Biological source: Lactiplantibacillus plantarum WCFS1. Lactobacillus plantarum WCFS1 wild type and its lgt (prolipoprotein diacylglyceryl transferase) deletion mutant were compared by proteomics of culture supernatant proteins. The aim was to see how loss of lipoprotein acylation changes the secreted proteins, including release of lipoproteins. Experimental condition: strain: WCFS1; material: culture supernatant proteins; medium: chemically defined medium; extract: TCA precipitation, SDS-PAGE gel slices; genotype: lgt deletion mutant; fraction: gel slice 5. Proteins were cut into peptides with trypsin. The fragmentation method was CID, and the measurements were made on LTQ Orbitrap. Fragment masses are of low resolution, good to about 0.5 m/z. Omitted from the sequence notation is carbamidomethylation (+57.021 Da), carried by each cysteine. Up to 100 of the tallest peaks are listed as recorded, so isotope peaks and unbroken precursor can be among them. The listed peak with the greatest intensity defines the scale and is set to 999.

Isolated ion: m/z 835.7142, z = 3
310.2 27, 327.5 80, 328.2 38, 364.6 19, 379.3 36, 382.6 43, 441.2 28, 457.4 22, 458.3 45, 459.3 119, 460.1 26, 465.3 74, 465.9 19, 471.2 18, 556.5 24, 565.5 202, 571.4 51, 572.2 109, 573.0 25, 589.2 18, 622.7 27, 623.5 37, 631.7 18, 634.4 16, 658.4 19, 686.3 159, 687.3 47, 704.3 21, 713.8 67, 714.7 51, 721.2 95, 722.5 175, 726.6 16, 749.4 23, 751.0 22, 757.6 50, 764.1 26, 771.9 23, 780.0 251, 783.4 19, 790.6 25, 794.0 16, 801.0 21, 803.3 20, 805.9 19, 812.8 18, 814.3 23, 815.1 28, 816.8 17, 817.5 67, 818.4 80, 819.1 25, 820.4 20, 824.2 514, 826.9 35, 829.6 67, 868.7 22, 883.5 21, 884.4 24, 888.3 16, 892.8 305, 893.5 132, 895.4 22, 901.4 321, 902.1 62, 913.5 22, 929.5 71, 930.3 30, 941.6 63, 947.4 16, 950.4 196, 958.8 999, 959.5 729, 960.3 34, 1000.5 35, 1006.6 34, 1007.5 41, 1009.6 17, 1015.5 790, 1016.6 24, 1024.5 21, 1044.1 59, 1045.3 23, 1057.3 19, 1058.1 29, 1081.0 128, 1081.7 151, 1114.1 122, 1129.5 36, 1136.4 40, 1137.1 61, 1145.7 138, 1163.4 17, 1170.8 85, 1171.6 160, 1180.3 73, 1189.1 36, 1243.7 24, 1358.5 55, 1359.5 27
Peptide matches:
1. QSEMLDQDDQADAEGDRLNLNK | firm, 99%
Modifications: none
Calculated mass: 2504.1085 Da
Mass error: +4.9 ppm
Intensity explained: 48%
Bond coverage: 10 of 21
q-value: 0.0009
From protein: Lipoprotein (lp_1539, F9UNS3)
Organism: Lactiplantibacillus plantarum
Order not shown by the fragments: Q7-D9, Q10-D12, A13-E14, G15-D16, R17-K22
Assignments:
m/z 757.6: y6
m/z 929.5: y8 +GD
m/z 1129.5: y10 +AE
m/z 565.5: y10++
m/z 722.5: y13++ +QAD
m/z 901.4: y16++ +QDD
m/z 958.8: y17++ +D
m/z 1015.5: y18++ +L
m/z 1081.0: y19++ +M
m/z 721.2: y19+++
m/z 1145.7: y20++ +E
m/z 1189.1: y21++ +S
m/z 704.3: b6
m/z 459.3: b4-NH3
m/z 572.2: b5-NH3
m/z 686.3: b6-H2O
m/z 1045.3: b9-NH3
m/z 1114.1: b20-H2O++
m/z 780.0: y14++ or b14-H2O++
m/z 950.4: y17-H2O++ or y17-NH3++
m/z 460.1: b4-NH3 isotope
m/z 573.0: b5-NH3 isotope